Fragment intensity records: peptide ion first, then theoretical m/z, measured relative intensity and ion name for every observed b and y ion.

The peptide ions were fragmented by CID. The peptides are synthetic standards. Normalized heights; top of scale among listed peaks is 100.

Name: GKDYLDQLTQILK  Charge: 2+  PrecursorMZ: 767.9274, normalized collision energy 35
260.197 12 y2
301.151 9 b3
358.239 7 y6^2+
373.281 6 y3
422.269 2 y7^2+
464.214 10 b4
467.237 5 b8^2+
501.340 21 y4
536.324 5 y9^2+
577.298 24 b5
602.387 32 y5
638.333 17 b11^2+
675.369 20 y11^2+
692.325 55 b6
694.875 29 b12^2+
715.471 32 y6
739.417 100 y12^2+
820.384 12 b7
843.530 39 y7
933.468 23 b8
958.557 60 y8
1034.515 14 b9
1071.641 35 y9
1162.574 12 b10
1234.704 27 y10
1275.658 28 b11
1349.731 26 y11
1388.742 19 b12
1477.826 1 y12

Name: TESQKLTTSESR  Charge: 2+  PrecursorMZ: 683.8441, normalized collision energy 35
231.098 8 b2
262.151 35 y2
318.130 1 b3
344.187 2 b6^2+
391.194 4 y3
397.206 4 y7^2+
446.188 21 b4
461.254 2 y8^2+
478.226 10 y4
488.751 2 b9^2+
553.272 1 b10^2+
568.799 79 y10^2+
574.283 10 b5
579.273 22 y5
596.788 2 b11^2+
633.320 10 y11^2+
680.321 11 y6
788.415 11 b7
793.405 100 y7
889.463 5 b8
921.500 42 y8
976.495 1 b9
1049.559 4 y9
1105.537 14 b10
1136.591 9 y10
1192.569 3 b11

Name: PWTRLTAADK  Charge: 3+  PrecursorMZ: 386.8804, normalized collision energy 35
147.113 9 y1
167.092 1 y3^2+
202.611 1 y4^2+
262.140 2 y2
271.148 3 b4^2+
284.139 13 b2
309.676 1 y6^2+
327.690 2 b5^2+
333.177 2 y3
378.214 9 b6^2+
404.214 3 y4
413.732 4 b7^2+
438.251 47 y8^2+
449.251 5 b8^2+
505.262 2 y5
506.764 42 b9^2+
531.291 100 y9^2+
541.288 1 b4
618.346 1 y6
654.372 1 b5
755.420 1 b6
774.447 1 y7
826.457 1 b7
875.495 1 y8
897.494 1 b8

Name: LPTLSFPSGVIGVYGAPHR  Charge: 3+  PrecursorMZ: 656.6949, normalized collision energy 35
205.119 1 y3^2+
211.144 2 b2
269.148 2 y5^2+
312.178 9 y2
312.192 9 b3
350.680 14 y6^2+
400.214 6 y7^2+
409.231 49 y3
425.276 7 b4
428.725 15 y8^2+
480.268 20 y4
485.267 16 y9^2+
512.308 12 b5
537.289 100 y5
563.312 1 y11^2+
659.376 2 b6
700.353 81 y6
728.888 27 y14^2+
756.429 2 b7
772.404 62 y15^2+
799.421 15 y7
828.946 18 y16^2+
843.461 1 b8
856.442 51 y8
879.470 41 y17^2+
897.483 17 b18^2+
900.483 14 b9
927.997 6 y18^2+
969.526 14 y9
999.551 38 b10
1068.595 1 y10
1112.635 17 b11
1125.616 1 y11
1169.656 37 b12
1212.648 1 y12
1268.725 20 b13
1309.701 1 y13
1431.788 1 b14
1488.810 1 b15
1543.802 1 y15
1559.847 1 b16

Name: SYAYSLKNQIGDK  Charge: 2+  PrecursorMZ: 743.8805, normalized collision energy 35
251.103 19 b2
262.140 2 y2
319.161 25 y3
322.140 28 b3
401.725 1 y7^2+
407.211 9 b7^2+
432.245 14 y4
458.267 8 y8^2+
485.203 4 b4
501.783 13 y9^2+
528.261 2 b9^2+
560.304 10 y5
572.235 11 b5
583.314 53 y10^2+
584.803 2 b10^2+
613.314 1 b11^2+
618.833 100 y11^2+
670.828 3 b12^2+
674.347 62 y6
685.319 11 b6
700.364 17 y12^2+
802.442 53 y7
813.414 12 b7
915.526 50 y8
927.457 8 b8
1002.558 87 y9
1055.516 12 b9
1165.621 28 y10
1168.600 20 b10
1225.621 4 b11
1236.658 19 y11
1340.648 23 b12

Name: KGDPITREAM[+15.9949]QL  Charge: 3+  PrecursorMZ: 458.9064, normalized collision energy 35
132.102 1 y1
151.079 1 b3^2+
186.124 1 b2
256.147 2 b5^2+
260.160 4 y2
301.151 2 b3
306.671 1 b6^2+
382.192 1 y6^2+
384.722 5 b7^2+
398.203 2 b4
407.196 2 y3
449.243 17 b8^2+
478.233 1 y4
484.762 9 b9^2+
489.258 1 y8^2+
511.287 2 b5
537.784 1 y9^2+
558.279 49 b10^2+
595.298 1 y10^2+
607.276 1 y5
612.335 1 b6
622.309 100 b11^2+
763.377 1 y6
768.436 1 b7
864.424 1 y7
897.479 1 b8
968.516 1 b9
1115.551 1 b10

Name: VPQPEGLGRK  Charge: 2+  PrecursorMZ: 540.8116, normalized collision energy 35
197.128 3 b2
265.674 1 y5^2+
303.214 1 y2
325.187 10 b3
330.195 1 y6^2+
360.235 4 y3
378.722 4 y7^2+
422.240 1 b4
442.751 7 y8^2+
467.759 6 b9^2+
491.277 100 y9^2+
530.341 9 y5
551.282 3 b5
608.304 1 b6
659.383 3 y6
721.388 3 b7
756.436 90 y7
778.409 1 b8
884.495 15 y8
934.510 2 b9
981.548 1 y9

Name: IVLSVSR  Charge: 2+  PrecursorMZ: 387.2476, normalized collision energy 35
175.119 3 y1
213.160 38 b2
262.151 2 y2
281.171 3 y5^2+
326.244 6 b3
361.219 3 y3
413.276 2 b4
448.251 12 y4
512.344 1 b5
561.336 100 y5
599.376 1 b6
660.404 4 y6

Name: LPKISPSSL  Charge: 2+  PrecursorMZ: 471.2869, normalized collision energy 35
211.144 7 b2
219.134 20 y2
270.181 2 b5^2+
306.166 4 y3
318.708 1 b6^2+
339.239 12 b3
362.224 2 b7^2+
366.219 1 y7^2+
403.219 35 y4
405.740 41 b8^2+
414.745 100 y8^2+
452.323 15 b4
490.251 14 y5
539.355 30 b5
603.335 6 y6
636.408 5 b6
723.440 29 b7
731.430 25 y7
810.472 24 b8
828.483 36 y8

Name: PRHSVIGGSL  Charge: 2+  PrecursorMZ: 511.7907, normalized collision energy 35
219.134 10 y2
254.161 10 b2
276.155 5 y3
289.164 2 b5^2+
333.177 5 y4
345.706 10 b6^2+
374.217 9 b7^2+
385.214 10 y8^2+
391.220 7 b3
402.727 22 b8^2+
446.243 100 b9^2+
446.261 100 y5
463.264 4 y9^2+
478.252 6 b4
545.329 4 y6
577.320 40 b5
632.361 4 y7
690.405 57 b6
747.426 9 b7
769.420 11 y8
804.448 10 b8
891.480 9 b9
925.521 1 y9